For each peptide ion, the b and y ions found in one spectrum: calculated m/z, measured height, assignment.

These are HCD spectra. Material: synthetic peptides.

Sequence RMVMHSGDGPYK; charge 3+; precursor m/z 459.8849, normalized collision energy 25
147.113;33.0 (y1)
288.149;2.0 (b2)
310.176;6.0 (y2)
328.162;66.0 (b5^2+)
362.169;2.0 (y7^2+)
371.678;31.0 (b6^2+)
387.217;19.0 (b3)
400.189;5.0 (b7^2+)
407.229;5.0 (y3)
430.698;20.0 (y8^2+)
457.702;73.0 (b8^2+)
464.250;49.0 (y4)
486.213;83.0 (b9^2+)
496.219;2.0 (y9^2+)
518.258;100.0 (b4)
534.739;43.0 (b10^2+)
579.277;6.0 (y5)
611.273;2.0 (y11^2+)
616.271;33.0 (b11^2+)
636.299;32.0 (y6)
655.317;11.0 (b5)
723.331;90.0 (y7)
742.349;1.0 (b6)
860.390;7.0 (y8)
914.397;2.0 (b8)
971.419;6.0 (b9)

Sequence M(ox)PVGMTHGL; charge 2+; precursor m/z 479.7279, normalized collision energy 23
132.102;5.0 (y1)
189.123;12.0 (y2)
245.095;38.0 (b2)
326.182;12.0 (y3)
344.164;49.0 (b3)
357.684;4.0 (y7^2+)
385.670;27.0 (b7^2+)
401.185;3.0 (b4)
406.210;28.0 (y8^2+)
414.181;33.0 (b8^2+)
427.230;42.0 (y4)
532.226;2.0 (b5)
558.270;12.0 (y5)
615.292;100.0 (y6)
633.273;5.0 (b6)
714.360;55.0 (y7)
770.332;6.0 (b7)
811.413;37.0 (y8)

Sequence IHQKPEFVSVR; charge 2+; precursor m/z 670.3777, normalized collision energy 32
175.119;8.5 (y1)
251.150;76.8 (b2)
274.187;1.2 (y2)
379.209;43.9 (b3)
507.304;6.1 (b4)
545.306;2.4 (y9^2+)
607.356;7.3 (y5)
613.836;52.4 (y10^2+)
736.399;2.4 (y6)
833.452;100.0 (y7)
961.547;48.8 (y8)
1089.605;70.8 (y9)

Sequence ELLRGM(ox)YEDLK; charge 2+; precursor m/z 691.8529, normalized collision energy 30
147.113;53.3 (y1)
243.134;6.7 (b2)
260.197;100.0 (y2)
375.224;12.2 (y3)
504.266;3.3 (y4)
512.319;6.7 (b4)
562.258;5.6 (b9^2+)
627.332;6.7 (y10^2+)
667.330;3.3 (y5)
716.376;3.3 (b6)
871.387;5.6 (y7)
879.439;5.6 (b7)
1008.482;10.0 (b8)
1123.509;88.9 (b9)
1236.593;16.7 (b10)

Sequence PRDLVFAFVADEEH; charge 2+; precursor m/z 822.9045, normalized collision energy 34
156.077;100.0 (y1)
254.161;7.0 (b2)
285.119;15.0 (y2)
369.188;7.0 (b3)
400.227;4.0 (b7^2+)
414.162;8.0 (y3)
473.761;5.0 (b8^2+)
482.272;3.0 (b4)
523.295;2.0 (b9^2+)
529.189;9.0 (y4)
581.341;8.0 (b5)
600.226;12.0 (y5)
616.327;2.0 (b11^2+)
699.294;5.0 (y6)
728.409;7.0 (b6)
799.446;17.0 (b7)
846.363;3.0 (y7)
917.400;2.0 (y8)
946.515;20.0 (b8)
1045.583;9.0 (b9)
1064.468;3.0 (y9)
1116.620;5.0 (b10)
1231.647;29.0 (b11)
1360.690;13.0 (b12)
1489.732;20.0 (b13)